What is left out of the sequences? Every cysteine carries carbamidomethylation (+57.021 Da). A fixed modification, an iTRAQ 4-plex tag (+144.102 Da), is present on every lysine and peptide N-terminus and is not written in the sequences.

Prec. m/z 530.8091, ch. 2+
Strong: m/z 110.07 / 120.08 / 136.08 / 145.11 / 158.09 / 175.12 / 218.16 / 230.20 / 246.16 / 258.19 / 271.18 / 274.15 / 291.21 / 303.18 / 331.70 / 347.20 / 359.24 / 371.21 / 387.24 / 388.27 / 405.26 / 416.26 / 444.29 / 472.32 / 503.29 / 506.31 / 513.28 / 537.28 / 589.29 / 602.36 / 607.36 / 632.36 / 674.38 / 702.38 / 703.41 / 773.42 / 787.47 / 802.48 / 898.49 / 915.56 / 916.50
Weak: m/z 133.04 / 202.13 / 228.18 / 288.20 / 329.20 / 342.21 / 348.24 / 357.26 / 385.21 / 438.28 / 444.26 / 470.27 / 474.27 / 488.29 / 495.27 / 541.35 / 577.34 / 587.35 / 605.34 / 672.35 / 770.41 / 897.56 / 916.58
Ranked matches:
#1 ELSDIALR, 0.99
Formula: C43[13C]3H81N12[15N]O15 | Error: -0.9 ppm | Share of listed intensity explained: 34% | Cleavages seen: 7 of 7 | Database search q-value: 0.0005 | Protein match: Fructose-bisphosphate aldolase C (Aldoc, P05063) | Species: Mus musculus | Measured neutral mass: 1059.604 Da | Residues the ladder does not order: none
Fragment matches: 472.32 y4, 145.11 tag ion, 589.29 b4, 787.47 y7, 175.12 y1, 246.16 a1, 274.15 b1, 674.38 y6, 702.38 b5, 773.42 b6, 359.24 y3, 387.24 b2, 271.18 y2-NH3, 158.09 y1-NH3, 587.35 y5, 342.21 y3-NH3, 474.27 b3, 288.20 y2

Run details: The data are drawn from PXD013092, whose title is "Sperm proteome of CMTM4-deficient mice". The sample comes from Mus musculus. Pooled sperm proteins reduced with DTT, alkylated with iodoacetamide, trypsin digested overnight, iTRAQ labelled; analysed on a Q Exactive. Cleaved with trypsin. The instrument used was Q Exactive.